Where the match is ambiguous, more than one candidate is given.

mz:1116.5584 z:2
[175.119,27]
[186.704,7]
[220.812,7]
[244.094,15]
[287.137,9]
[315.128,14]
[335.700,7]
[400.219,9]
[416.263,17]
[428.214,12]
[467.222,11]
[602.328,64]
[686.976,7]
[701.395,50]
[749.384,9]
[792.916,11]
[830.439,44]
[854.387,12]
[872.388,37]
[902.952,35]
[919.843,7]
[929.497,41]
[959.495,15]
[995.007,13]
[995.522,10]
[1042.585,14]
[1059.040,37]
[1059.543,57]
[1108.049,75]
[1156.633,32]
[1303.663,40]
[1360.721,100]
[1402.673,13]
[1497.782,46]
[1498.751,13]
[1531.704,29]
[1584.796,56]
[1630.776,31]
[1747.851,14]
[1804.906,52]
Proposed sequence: DGAALGYSHGFNIVEVGEQIR [99%]
PTMs: none; Calculated mass: 2231.0971 Da; Precursor mass error: +2.3 ppm; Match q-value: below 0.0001; Precursor neutral mass: 2231.102 Da; Order not shown by the fragments: G2-A3, G10-F11, G17-E18, Q19-I20
Fragment ions: 175.12 = y1, 416.26 = y3, 602.33 = y5, 701.40 = y6, 830.44 = y7, 929.50 = y8, 1042.59 = y9, 1156.63 = y10, 1360.72 = y12, 1497.78 = y13, 749.38 = y13 2+, 1584.80 = y14, 792.92 = y14 2+, 1747.85 = y15, 1804.91 = y16, 902.95 = y16 2+, 959.50 = y17 2+, 995.01 = y18 2+, 1059.04 = y20 2+, 244.09 = b3, 315.13 = b4, 428.21 = b5, 872.39 = b9, 1402.67 = b14, 1531.70 = b15, 1630.78 = b16, 467.22 = b6-H2O, 854.39 = b9-H2O, 287.14 = a4, 400.22 = a5, 1108.05 = p-NH3 2+, 1059.54 = y20 2+ isotope

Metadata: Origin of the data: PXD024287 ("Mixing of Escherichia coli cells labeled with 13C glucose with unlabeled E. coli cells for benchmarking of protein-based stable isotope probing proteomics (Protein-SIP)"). Species of origin: Escherichia coli. SDT lysis at 95 °C, FASP tryptic digestion; 400 ng peptides on a C18 precolumn and 50 cm PepMap C18 EASY-Spray column, 140 min gradient, Q Exactive Plus, MS1 resolution 70,000. Sample details: strain: K-12; material: cell pellet; medium: M9 minimal medium with glucose. Digest: trypsin. The mass spectrometer used was Q Exactive Plus, with HCD as the fragmentation method.